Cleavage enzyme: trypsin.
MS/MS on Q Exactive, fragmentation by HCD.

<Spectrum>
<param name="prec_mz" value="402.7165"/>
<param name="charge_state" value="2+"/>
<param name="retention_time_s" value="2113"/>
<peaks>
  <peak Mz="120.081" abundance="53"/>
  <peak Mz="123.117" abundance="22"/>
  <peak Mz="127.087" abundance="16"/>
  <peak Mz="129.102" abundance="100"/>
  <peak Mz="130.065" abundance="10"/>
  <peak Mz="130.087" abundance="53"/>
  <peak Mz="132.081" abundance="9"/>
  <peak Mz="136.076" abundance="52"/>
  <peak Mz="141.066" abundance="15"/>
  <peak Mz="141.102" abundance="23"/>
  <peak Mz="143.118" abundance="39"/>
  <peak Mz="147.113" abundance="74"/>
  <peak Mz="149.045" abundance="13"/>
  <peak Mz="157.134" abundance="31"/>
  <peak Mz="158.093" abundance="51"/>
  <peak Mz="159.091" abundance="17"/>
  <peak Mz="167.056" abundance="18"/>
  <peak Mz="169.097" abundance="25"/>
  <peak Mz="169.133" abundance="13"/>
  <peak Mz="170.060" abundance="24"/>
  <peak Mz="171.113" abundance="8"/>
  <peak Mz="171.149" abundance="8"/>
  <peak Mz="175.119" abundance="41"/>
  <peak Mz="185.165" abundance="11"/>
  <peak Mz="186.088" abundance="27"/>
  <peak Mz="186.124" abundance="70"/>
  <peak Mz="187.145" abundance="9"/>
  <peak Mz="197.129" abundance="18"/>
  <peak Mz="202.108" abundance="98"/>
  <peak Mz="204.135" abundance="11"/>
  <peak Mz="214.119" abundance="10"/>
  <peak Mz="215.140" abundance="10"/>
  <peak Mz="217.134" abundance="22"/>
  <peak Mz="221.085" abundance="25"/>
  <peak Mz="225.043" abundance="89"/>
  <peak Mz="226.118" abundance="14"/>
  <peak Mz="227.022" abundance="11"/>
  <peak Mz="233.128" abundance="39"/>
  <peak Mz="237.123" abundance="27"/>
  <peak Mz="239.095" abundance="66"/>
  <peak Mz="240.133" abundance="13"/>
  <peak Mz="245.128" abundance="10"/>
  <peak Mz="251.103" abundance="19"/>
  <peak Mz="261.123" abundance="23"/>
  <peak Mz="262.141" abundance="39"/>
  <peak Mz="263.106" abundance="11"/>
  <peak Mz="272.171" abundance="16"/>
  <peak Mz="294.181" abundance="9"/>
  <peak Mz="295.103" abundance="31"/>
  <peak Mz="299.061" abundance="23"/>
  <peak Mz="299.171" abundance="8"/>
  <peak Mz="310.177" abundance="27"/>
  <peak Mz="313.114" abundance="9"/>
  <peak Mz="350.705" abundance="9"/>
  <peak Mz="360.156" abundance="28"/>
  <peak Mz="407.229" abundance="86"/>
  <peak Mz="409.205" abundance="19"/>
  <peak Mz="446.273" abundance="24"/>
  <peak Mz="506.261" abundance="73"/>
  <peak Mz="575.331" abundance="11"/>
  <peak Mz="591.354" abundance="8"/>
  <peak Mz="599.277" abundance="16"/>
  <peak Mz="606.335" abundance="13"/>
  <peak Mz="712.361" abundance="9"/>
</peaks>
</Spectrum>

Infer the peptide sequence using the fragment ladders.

With m/z 402.7165 and charge 2+, the precursor has a neutral mass of 803.418 Da.

y ladder as read from the C-terminus, with water plus a proton (19.018) as the base:
y1 147.113: +128.095 = K
y2 262.141: +115.028 = D
y3 409.205: +147.064 = F
y4 506.261: +97.056 = P
From the last y ion to the intact peptide (MH+): 298.16 = a gap of unknown composition

b fragments, read from the N-terminus, starting with one proton (1.007):
b2 186.088: +185.081 = possibly A + N, or G + Q (order not shown)
b3 299.171: +113.083 = L/I

These singly charged ions give only part of the sequence: (185.081 Da)LPFDK. Leu and Ile weigh the same, so both are written L.

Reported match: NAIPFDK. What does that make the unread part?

185.081 Da is NA, whose residues add up to 185.080.
Peptide mass: 803.418 Da (calculated).

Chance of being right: 95%
Fragment matches:
* 147.113 = y1
* 262.141 = y2
* 409.205 = y3
* 506.261 = y4
* 310.177 = y5^2
* 186.088 = b2
* 299.171 = b3
* 129.102 = y1-H2O
* 130.087 = y1-NH3
* 158.093 = a2
* 360.156 = internal-PFD
* 120.081 = imm F